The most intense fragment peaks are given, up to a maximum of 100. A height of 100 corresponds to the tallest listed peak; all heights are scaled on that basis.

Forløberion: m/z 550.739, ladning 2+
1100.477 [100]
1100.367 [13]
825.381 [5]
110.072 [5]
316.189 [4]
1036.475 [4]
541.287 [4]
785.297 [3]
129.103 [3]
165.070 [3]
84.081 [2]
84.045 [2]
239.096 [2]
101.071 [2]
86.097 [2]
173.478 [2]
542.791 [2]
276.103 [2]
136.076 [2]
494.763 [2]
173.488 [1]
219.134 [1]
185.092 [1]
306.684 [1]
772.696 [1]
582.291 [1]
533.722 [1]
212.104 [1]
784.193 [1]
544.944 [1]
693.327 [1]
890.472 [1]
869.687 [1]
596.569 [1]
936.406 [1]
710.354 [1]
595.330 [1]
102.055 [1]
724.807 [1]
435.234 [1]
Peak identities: imm(E-H2O) (84.05); imm(L/I) (86.10); imm(Q) (101.07); imm(E) (102.06); imm(H) (110.07); b2-CH4SO (212.10); y2 (219.13); b2 (276.10); y3 (316.19); y4-H2O (435.23); y5 (582.29); y6-NH3 (693.33); y6 (710.35); b6 (785.30); y7 (825.38); y8-NH3 (936.41); prec (1100.48)
Putative IDs:
1) M(ox)QDQEHPSI, 0.99
Modifications: oxidation on M1
Explained intensity: 72%
Backbone bonds with an ion: 5 of 8
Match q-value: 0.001
Protein's organism: Homo sapiens
Residues the ladder does not order: M1-Q2, E5-H6, S8-I9

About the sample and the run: The sample was prepared from Homo sapiens. The study characterises the HLA class I immunopeptidome of an Ewing sarcoma cell line expressing HLA-A*02:01 to find presented epitopes of the tumour-associated antigen LOXHD1. Cells were analysed before and after interferon gamma exposure, and the eluted peptides were fractionated into pools before LC-MS. Recorded for this sample: run type: fraction series; strain: SK-N-MC expressing HLA-A*02:01; material: cells; health: Ewing sarcoma; treatment: untreated; extract: HLA class I peptides (bb7.2 immunoprecipitation); fraction: 2. The analysis was done without digesting the sample with a protease. Note that the instrument was Orbitrap Fusion.